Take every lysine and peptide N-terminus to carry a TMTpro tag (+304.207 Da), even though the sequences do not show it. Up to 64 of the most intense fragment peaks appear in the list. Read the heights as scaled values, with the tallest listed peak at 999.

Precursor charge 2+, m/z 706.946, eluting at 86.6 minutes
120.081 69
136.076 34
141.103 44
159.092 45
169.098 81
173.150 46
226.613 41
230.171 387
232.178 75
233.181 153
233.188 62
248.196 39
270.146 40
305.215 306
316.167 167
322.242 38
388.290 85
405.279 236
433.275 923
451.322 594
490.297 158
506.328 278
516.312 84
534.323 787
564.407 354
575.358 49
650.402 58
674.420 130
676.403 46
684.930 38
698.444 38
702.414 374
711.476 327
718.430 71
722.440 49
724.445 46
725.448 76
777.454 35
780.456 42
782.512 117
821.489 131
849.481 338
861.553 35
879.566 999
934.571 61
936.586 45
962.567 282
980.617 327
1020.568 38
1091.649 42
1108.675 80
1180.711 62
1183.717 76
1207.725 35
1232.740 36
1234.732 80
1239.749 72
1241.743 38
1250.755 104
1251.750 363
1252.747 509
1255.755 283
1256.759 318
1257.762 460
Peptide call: QTPAFLK (0.99)
Calculated monoisotopic mass: 1411.8684 Da
Intensity explained: 62%
Bonds covered: 6 of 6
Taxon: Mus musculus
Neutral mass: 1411.877 Da
Marked peaks: [(451.322, "y1"), (564.407, "y2"), (711.476, "y3"), (782.512, "y4"), (879.566, "y5"), (980.617, "y6"), (433.275, "b1"), (534.323, "b2"), (702.414, "b4"), (849.481, "b5"), (962.567, "b6"), (516.312, "b2-H2O"), (405.279, "a1"), (506.328, "a2"), (674.420, "a4"), (821.489, "a5"), (934.571, "a6"), (141.103, "PA-CO internal"), (169.098, "PA internal"), (270.146, "TPA internal"), (316.167, "PAF internal"), (120.081, "F immonium"), (305.215, "intact tag")]

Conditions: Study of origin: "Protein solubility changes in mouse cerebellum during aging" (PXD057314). Sample species: Mus musculus. Experimental condition: run type: fraction series; material: cerebellum; fraction: 20. Enzymatic digestion was performed using trypsin. Fragment spectra were generated by HCD and measured on Orbitrap Exploris 480.